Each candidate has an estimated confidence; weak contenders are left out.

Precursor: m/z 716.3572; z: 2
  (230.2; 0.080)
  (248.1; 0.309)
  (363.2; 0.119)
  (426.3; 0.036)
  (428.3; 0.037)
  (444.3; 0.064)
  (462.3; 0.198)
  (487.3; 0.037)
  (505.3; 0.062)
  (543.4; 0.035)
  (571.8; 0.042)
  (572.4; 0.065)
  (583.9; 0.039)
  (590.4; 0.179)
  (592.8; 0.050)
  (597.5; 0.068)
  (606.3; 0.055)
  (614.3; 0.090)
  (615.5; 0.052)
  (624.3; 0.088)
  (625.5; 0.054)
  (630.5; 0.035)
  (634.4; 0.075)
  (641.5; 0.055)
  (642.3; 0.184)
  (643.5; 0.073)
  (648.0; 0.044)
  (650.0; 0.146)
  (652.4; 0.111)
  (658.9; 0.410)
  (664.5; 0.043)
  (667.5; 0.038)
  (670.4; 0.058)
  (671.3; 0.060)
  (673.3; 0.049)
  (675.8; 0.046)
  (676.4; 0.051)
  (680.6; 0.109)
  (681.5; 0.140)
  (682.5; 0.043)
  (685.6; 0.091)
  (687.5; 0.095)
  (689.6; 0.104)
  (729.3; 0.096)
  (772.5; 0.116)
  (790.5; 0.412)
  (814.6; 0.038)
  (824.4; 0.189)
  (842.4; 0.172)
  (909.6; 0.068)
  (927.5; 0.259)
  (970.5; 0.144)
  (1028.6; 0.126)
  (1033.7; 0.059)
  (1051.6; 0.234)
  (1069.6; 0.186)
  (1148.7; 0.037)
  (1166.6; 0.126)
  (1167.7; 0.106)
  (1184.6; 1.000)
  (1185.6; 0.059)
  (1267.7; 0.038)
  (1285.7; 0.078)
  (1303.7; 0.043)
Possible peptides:
1. DSSNTHSLKVDTK, 0.99
Formula: C58H98N18O24
Explained intensity: 72%
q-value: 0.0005
Residues the ladder does not order: none
Matched peaks:
| m/z | ion |
|---|---|
| 248.1 | y2 +TK |
| 363.2 | y3 +D |
| 462.3 | y4 +V |
| 590.4 | y5 +K |
| 790.5 | y7 +SL |
| 927.5 | y8 +H |
| 1028.6 | y9 +T |
| 571.8 | y10²⁺ +N |
| 658.9 | y12²⁺ +SS |
| 505.3 | b5 |
| 642.3 | b6 +H |
| 729.3 | b7 +S |
| 842.4 | b8 +L |
| 970.5 | b9 +K |
| 1069.6 | b10 +V |
| 1184.6 | b11 +D |
| 1285.7 | b12 +T |
| 230.2 | y2-H2O |
| 444.3 | y4-H2O |
| 772.5 | y7-H2O |
| 909.6 | y8-H2O |
| 650.0 | y12-H2O²⁺ |
| 487.3 | b5-H2O |
| 624.3 | b6-H2O |
| 824.4 | b8-H2O |
| 1051.6 | b10-H2O |
| 1166.6 | b11-H2O |
| 1267.7 | b12-H2O |
| 1167.7 | b11-H2O isotope |
| 1185.6 | b11 isotope |

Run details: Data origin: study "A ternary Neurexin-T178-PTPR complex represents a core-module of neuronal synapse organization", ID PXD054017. Organisms in this study: Mus musculus and Rattus norvegicus. Conditions of this sample: material: brain membrane fraction; treatment: affinity purification with anti-NRX1-3; method: Orbitrap Elite, CID top10. Proteins were subjected to digestion with trypsin. Fragment m/z values are accurate only to about 0.5.